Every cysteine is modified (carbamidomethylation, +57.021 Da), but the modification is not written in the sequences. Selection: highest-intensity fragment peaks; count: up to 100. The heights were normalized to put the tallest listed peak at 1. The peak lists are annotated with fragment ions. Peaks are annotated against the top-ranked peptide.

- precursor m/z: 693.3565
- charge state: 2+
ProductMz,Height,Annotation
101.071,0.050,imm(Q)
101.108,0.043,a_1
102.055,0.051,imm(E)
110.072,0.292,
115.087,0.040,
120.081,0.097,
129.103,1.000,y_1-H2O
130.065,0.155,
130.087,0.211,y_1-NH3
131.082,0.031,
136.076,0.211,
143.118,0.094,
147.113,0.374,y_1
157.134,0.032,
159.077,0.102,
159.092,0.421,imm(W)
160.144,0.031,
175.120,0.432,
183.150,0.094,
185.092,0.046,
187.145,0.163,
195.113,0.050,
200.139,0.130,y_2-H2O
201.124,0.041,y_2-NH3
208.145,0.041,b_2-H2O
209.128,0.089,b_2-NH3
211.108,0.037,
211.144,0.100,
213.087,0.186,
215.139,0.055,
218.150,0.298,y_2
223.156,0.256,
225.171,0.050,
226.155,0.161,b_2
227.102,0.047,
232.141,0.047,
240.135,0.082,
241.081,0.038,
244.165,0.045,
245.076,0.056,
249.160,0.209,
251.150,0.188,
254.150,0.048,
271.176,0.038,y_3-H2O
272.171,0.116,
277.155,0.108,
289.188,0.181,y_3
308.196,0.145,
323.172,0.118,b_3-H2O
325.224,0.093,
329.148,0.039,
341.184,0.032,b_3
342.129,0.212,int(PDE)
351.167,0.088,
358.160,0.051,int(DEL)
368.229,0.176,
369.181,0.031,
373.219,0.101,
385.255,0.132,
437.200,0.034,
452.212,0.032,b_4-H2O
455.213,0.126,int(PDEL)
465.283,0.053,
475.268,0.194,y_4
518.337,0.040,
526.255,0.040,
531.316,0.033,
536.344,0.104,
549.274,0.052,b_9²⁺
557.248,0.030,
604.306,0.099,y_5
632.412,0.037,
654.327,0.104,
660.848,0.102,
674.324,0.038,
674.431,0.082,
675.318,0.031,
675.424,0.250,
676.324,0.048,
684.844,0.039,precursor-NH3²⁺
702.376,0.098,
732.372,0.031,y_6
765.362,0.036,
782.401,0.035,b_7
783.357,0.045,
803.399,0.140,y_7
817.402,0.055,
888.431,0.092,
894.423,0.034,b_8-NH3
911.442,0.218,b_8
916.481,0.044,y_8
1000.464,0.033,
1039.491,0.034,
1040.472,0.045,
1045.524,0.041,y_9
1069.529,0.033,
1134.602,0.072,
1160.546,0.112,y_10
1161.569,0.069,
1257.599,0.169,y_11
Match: KPDELAQEWAAK (confident)
Calculated mass: 1384.6987 Da | Error: -0.2 ppm | Bonds covered: 11 of 11 | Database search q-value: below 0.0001 | Species: Neurospora crassa | Neutral mass: 1384.698 Da | Residues the ladder does not order: none

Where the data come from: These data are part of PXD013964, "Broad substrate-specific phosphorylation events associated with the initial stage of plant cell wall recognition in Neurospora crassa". The sample was taken from Neurospora crassa. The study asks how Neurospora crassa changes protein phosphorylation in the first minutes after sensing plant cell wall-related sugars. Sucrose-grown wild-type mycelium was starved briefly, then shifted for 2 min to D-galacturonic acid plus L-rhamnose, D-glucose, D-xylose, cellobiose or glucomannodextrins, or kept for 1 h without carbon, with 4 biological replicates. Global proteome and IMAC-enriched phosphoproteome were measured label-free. Experimental condition: strain: FGSC 2489; genotype: wild type; medium: Vogel's salts, pre-grown on 2% sucrose; treatment: D-galacturonic acid + L-rhamnose; dose: 1 mM each; time: 2 minute. enzyme=trypsin. Mass spectrometer used: Q Exactive.